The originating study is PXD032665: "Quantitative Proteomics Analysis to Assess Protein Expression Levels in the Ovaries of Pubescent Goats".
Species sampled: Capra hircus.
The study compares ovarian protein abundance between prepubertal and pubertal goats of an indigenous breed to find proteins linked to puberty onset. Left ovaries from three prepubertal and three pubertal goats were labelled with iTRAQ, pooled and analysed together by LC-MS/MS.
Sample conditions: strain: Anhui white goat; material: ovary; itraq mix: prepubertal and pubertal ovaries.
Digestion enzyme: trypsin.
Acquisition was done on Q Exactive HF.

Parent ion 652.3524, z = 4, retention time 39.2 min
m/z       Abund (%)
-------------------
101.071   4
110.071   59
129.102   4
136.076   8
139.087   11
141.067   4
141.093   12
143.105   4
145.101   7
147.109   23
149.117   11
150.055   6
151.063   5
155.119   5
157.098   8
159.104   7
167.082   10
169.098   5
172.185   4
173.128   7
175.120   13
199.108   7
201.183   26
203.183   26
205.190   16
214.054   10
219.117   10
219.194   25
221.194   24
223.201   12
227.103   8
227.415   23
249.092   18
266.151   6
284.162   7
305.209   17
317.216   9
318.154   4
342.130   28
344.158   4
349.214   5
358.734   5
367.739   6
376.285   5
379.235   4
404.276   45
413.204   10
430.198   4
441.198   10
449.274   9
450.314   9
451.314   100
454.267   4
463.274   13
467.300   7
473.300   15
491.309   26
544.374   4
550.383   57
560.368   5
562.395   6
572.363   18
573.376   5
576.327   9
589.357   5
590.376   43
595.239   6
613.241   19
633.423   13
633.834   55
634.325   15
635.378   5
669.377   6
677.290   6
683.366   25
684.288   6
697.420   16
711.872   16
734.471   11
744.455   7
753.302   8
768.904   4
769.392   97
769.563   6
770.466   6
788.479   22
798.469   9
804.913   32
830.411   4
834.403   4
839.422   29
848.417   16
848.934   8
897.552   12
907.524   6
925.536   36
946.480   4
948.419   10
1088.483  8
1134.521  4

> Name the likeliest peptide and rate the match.
* (itraq8)-VSVPTHPEDVGDASLTM(ox)VK(itraq8), 99%

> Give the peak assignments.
[(110.071, "imm H"), (129.102, "internal VG-CO"), (157.098, "internal VG"), (199.108, "internal PT"), (227.103, "internal PE"), (266.151, "internal SVP-H2O"), (284.162, "internal SVP"), (305.209, "tag ion"), (317.216, "y3-CH4SO++"), (342.130, "internal PED"), (349.214, "y3++"), (376.285, "a1"), (404.276, "b1"), (441.198, "internal PEDV"), (451.314, "y1"), (454.267, "b6-H2O++"), (463.274, "b6++"), (473.300, "b2-H2O"), (491.309, "b2"), (550.383, "y2"), (562.395, "a3"), (572.363, "b3-H2O"), (576.327, "b8++"), (590.376, "b3"), (613.241, "internal PEDVGD"), (633.423, "y3-CH4SO"), (633.834, "b9++"), (677.290, "internal PTHPED"), (683.366, "b10++"), (697.420, "y3"), (711.872, "b11++"), (734.471, "y4-CH4SO"), (769.392, "b12++"), (770.466, "b5-H2O"), (788.479, "b5"), (798.469, "y4"), (804.913, "b13++"), (839.422, "b14-H2O++"), (848.417, "b14++"), (907.524, "b6-H2O"), (925.536, "b6"), (946.480, "b16-H2O++")]

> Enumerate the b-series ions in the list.
b1, b2, b3, b5, b6, b8, b9, b10, b11, b12, b13 and b14.

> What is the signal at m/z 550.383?
The peak at m/z 550.383 is y2: the last 2 residues (VK), charge 1+.

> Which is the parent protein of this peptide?
Versican core protein (VCAN, A0A452G645), residues 102 to 120 (shared; other genes: 1).